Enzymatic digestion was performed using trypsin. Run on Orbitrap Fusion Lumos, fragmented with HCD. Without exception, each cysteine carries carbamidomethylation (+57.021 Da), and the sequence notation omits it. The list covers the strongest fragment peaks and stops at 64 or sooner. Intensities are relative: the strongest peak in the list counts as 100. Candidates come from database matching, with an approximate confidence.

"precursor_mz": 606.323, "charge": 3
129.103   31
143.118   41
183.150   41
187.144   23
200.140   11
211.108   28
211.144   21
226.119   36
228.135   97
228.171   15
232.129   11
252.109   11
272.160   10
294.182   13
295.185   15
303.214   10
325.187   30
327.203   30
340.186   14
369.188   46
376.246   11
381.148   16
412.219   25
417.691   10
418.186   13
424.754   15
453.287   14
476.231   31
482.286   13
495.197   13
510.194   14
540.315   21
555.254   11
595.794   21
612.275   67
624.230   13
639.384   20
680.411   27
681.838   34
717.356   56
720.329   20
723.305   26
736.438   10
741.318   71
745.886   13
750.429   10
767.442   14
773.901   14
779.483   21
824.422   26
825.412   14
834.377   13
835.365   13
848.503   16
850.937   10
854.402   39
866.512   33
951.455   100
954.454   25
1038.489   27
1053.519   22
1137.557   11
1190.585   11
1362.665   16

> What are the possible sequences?
VQVKPQVSPLEGGEHNV
Est. probability: 99%

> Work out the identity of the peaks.
183.150 int PL-28; 200.140 a2; 211.108 b2-17; 211.144 int PL; 226.119 int PQ; 228.135 b2; 228.171 int VK; 232.129 y2; 252.109 int HN; 325.187 int PQV; 327.203 b3; 340.186 int PLE; 369.188 y3; 412.219 int PQVS; 424.754 b8-18(2+); 453.287 int QVKP; 476.231 y9(2+); 482.286 b9(2+); 555.254 y5; 612.275 y6; 680.411 b6; 681.838 y13(2+); 723.305 y7-18; 741.318 y7; 745.886 y14(2+); 779.483 b7; 848.503 b8-18; 850.937 y16-17(2+); 854.402 y8; 866.512 b8; 951.455 y9; 1038.489 y10; 1137.557 y11; 1362.665 y13
Probable co-eluting peptide: GITIATAHVEYETEKR, 3+, precursor 606.65. Ions: 272.160 b3; 303.214 y2; 825.412 y6; 954.454 y7; 1053.519 y8; 1190.585 y9